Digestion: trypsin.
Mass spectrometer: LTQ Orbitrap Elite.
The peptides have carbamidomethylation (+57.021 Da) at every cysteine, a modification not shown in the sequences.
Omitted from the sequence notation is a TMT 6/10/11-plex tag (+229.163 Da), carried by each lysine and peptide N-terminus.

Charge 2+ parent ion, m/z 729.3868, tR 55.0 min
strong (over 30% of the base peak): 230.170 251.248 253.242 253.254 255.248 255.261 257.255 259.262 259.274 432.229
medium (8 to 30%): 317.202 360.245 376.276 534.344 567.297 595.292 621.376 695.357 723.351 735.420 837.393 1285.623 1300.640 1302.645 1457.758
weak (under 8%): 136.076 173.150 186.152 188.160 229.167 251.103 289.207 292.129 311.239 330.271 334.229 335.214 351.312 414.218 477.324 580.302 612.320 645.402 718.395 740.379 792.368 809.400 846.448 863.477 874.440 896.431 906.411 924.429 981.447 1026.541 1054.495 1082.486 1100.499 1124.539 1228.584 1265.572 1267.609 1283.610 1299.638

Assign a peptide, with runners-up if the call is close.
SDYQNSGTK 0.99

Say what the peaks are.
imm. Y = 136.076 | tag ion = 230.170 | a1 = 289.207 | b1 = 317.202 | y1 = 376.276 | b2-H2O = 414.218 | b2 = 432.229 | y2 = 477.324 | y3 = 534.344 | a3 = 567.297 | b3 = 595.292 | y4 = 621.376 | a4 = 695.357 | y5-NH3 = 718.395 | b4 = 723.351 | y5 = 735.420 | a5 = 809.400 | b5 = 837.393 | y6-NH3 = 846.448 | y6 = 863.477 | a6 = 896.431 | b6-H2O = 906.411 | b6 = 924.429 | b7 = 981.447 | y7 = 1026.541 | a8 = 1054.495 | b8 = 1082.486 | y8-NH3 = 1124.539 | precursor = 1457.758

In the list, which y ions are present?
y1, y2, y3, y4, y5, y6 and y7.

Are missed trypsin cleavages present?
It has none.

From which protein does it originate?
Uncharacterized protein (MGAL_10B050894, A0A8B6H2S7), residues 198 to 206 (other genes whose proteins hold it: 4).

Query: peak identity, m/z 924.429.
At m/z 924.429 the ion is b6, which denotes the first 6 residues (SDYQNS), charge 1+.